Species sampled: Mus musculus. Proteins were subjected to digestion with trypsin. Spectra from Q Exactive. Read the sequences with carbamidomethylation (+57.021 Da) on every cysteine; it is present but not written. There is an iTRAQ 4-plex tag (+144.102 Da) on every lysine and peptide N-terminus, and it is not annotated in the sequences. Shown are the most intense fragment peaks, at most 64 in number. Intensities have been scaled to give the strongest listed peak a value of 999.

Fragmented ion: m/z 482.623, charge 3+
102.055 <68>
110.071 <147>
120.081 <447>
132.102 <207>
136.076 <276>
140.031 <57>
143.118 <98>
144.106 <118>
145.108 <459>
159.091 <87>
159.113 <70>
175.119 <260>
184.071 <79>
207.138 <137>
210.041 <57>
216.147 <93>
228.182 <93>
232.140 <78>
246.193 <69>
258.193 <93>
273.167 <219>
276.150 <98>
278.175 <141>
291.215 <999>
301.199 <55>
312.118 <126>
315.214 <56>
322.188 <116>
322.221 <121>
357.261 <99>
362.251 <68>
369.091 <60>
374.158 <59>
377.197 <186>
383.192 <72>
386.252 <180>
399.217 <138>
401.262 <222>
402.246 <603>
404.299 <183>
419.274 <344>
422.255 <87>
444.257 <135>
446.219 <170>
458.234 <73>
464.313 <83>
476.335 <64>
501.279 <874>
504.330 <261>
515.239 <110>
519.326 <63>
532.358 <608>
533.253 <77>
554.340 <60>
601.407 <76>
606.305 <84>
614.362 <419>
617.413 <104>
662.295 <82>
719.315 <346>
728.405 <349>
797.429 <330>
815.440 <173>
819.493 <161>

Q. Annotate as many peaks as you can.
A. 291.215 = y1; 501.279 = b3; 532.358 = y3; 402.246 = y2-17; 145.108 = cleaved tag; 614.362 = b4; 728.405 = b5; 419.274 = y2; 797.429 = b6-18; 401.262 = y2-18; 273.167 = b1; 386.252 = b2; 815.440 = b6

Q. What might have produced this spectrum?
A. QIDLNSVLQK (confident)

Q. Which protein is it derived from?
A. Ribonuclease T2-B (Rnaset2b, C0HKG6), residues 148 to 157.